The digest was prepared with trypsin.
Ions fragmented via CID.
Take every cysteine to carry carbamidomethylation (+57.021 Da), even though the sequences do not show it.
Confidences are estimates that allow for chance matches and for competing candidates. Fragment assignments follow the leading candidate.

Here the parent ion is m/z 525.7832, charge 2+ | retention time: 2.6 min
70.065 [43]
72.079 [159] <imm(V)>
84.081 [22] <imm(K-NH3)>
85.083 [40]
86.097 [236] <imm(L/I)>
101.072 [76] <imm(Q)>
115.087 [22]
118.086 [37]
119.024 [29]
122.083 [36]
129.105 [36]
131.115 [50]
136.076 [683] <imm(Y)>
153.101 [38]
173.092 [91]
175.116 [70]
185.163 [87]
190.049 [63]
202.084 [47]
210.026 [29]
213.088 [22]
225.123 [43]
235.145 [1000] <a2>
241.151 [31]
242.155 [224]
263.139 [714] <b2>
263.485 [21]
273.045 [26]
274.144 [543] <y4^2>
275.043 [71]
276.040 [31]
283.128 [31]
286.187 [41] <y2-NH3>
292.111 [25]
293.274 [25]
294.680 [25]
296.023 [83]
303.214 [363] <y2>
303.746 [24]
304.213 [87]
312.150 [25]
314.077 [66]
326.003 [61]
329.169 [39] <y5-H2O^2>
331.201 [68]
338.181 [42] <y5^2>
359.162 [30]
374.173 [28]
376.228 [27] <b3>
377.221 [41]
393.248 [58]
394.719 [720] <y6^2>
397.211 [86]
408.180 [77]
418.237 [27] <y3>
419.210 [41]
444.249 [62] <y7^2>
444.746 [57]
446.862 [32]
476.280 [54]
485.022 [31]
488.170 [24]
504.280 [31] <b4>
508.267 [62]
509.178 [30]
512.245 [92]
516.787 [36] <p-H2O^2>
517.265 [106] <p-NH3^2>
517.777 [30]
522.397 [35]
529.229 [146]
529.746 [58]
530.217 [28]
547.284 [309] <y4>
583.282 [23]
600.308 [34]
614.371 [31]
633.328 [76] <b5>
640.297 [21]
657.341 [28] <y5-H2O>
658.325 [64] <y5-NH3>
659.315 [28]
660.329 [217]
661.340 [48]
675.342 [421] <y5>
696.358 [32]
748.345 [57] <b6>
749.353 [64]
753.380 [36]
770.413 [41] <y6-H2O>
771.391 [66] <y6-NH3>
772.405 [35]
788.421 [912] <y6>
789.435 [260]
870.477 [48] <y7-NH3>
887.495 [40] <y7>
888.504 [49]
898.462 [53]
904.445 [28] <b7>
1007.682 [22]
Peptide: YVIQEDRK
Match probability: 99%
Alternative assignments: none close
PTMs: none | Molecular formula: C46H75N13O15 | Theoretical neutral mass: 1049.5506 Da | Mass error: +1.2 ppm | Explained intensity: 65% | Residues the ladder does not order: none